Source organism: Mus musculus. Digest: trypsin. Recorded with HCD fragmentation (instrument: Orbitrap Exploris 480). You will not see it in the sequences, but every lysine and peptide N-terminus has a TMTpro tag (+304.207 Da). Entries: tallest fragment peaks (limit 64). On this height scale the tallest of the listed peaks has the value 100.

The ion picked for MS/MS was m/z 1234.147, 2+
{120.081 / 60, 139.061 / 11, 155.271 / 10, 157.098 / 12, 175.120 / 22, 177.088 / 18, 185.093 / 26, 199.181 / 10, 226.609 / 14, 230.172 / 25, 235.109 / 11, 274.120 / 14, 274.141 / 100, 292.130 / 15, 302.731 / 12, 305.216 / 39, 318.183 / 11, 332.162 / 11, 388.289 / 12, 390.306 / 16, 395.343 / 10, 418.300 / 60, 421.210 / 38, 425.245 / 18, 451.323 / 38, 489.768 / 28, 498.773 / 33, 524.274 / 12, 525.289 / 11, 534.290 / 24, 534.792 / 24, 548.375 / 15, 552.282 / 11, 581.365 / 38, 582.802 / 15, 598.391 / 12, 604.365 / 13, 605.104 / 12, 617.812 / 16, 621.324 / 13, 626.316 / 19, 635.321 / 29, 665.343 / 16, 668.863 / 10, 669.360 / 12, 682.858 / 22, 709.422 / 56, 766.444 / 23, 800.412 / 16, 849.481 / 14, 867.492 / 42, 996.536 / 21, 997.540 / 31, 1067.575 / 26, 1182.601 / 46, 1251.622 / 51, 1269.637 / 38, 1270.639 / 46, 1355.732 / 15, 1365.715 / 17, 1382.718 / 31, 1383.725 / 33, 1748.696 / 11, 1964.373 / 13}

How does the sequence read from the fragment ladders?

From precursor m/z 1234.147 and charge 2+, the neutral mass comes to 2466.279 Da.

Stepping through the y ions from the C-terminus, beginning from water plus a proton (19.018):
y2 177.088: +158.070 = a mass that would fit A + S, or G + T
y3 274.141: +97.053 = P
y4 421.210: +147.069 = F
y5 534.290: +113.080 = L/I
Remaining mass between the last y ion and MH+: 1933.00 = a gap, not read here

Stepping through the b ions from the N-terminus, beginning from a proton (1.007):
b1 418.300: +417.293 = L/I with the terminal +304.21
b2 581.365: +163.065 = Y
b3 709.422: +128.057 = Q
b4 766.444: +57.022 = G
b5 867.492: +101.048 = T
b6 996.536: +129.044 = E
b7 1067.575: +71.039 = A
b8 1182.601: +115.026 = D
b9 1269.637: +87.036 = S
b10 1382.718: +113.081 = L/I

From b 1382.718, y 534.290 and the neutral mass: 551.29 = a gap, not read here

These steps get as far as LYQGTEADSL[gap 551.29]LFP[gap 158.070], leaving the gaps open. L = Leu or Ile.

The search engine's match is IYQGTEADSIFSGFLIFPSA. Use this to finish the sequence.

551.29: FSGFL, 551.274 by calculation
158.070: SA, 158.069 by calculation
Peptide mass: 2466.264 Da (calculated).

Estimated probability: 99%
Marked peaks: 177.088 (y2); 274.141 (y3); 421.210 (y4); 534.290 (y5); 418.300 (b1); 581.365 (b2); 709.422 (b3); 766.444 (b4); 867.492 (b5); 996.536 (b6); 1067.575 (b7); 1182.601 (b8); 1269.637 (b9); 1382.718 (b10); 849.481 (b5-H2O); 1251.622 (b9-H2O); 390.306 (a1); 157.098 (internal PS-CO); 185.093 (internal PS); 235.109 (internal FS); 292.130 (internal YQ); 318.183 (internal GFL); 332.162 (internal FPS); 120.081 (Imm-F); 305.216 (intact tag); 1270.639 (b9 13C); 1383.725 (b10 13C)